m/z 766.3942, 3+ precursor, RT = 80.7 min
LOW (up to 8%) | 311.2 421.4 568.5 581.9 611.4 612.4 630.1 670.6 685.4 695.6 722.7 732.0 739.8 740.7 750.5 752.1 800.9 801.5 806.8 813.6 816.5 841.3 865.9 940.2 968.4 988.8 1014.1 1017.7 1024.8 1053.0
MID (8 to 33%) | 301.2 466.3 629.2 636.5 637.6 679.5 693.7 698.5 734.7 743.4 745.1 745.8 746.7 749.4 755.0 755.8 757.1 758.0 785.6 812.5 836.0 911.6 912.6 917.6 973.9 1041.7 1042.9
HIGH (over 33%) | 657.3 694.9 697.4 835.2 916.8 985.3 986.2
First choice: no confident match
Measured neutral mass: 2296.161 Da

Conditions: Source species: Trypanosoma brucei brucei TREU927. Protease: trypsin. The spectra were recorded on LTQ Orbitrap Elite. The fragment scans are low resolution (about ±0.5 m/z).